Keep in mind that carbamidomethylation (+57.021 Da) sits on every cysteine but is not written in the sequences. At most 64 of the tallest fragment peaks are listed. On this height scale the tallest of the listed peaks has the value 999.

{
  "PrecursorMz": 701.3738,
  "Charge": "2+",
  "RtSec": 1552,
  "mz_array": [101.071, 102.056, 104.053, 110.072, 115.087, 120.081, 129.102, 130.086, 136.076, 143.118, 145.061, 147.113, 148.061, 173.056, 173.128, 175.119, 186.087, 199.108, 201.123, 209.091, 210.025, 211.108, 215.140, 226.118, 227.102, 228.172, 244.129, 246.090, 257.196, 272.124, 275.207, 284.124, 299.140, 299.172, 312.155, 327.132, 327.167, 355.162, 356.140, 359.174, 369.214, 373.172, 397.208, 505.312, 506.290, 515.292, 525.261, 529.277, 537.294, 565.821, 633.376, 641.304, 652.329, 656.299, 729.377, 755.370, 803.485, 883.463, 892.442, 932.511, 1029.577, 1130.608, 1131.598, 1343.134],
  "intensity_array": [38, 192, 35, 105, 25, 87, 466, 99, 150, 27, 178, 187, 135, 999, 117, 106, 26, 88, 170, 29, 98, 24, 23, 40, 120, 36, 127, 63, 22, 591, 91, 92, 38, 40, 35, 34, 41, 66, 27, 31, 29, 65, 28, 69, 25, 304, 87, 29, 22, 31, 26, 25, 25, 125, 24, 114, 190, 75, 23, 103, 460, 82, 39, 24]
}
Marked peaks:
147.113,y1 +K
275.207,y2 +K
505.312,y4 +MV
633.376,y5 +Q
803.485,y7 +GL
1029.577,y9 +PE
515.292,y9++
565.821,y10++ +T
173.056,b1 +[Carbamyl]-E
272.124,b2 +V
373.172,b3 +T
129.102,y1-H2O
130.086,y1-NH3
257.196,y2-H2O
506.290,y9-H2O++
355.162,b3-H2O
145.061,a1
244.129,a2
173.128,VT-CO internal
199.108,TP internal
201.123,VT internal
209.091,PE-H2O internal
227.102,PE internal
228.172,VK internal
284.124,PEG internal
299.172,GLQ internal
359.174,QMV internal
397.208,PEGL internal
101.071,Imm-Q
102.056,Imm-E
104.053,Imm-M
Match: [Carbamyl]-EVTPEGLQMVKK (high, 99%)
Modified residues: carbamylation on the N-terminus | Calculated monoisotopic mass: 1400.7334 Da | Backbone bonds with an ion: 8 of 11 | Order not shown by the fragments: P4-E5, G6-L7, M9-V10

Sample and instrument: The sample was prepared from Homo sapiens. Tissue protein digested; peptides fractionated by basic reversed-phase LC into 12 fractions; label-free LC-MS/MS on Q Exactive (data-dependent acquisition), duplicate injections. Conditions of this sample: material: lung tissue; clinical group: lung squamous cell carcinoma tumor; method: label-free LC-MS/MS, Q Exactive, basic reversed-phase fractionation; fraction: bRPLC fraction 09. Proteolytic enzyme: trypsin. Fragmentation used: HCD.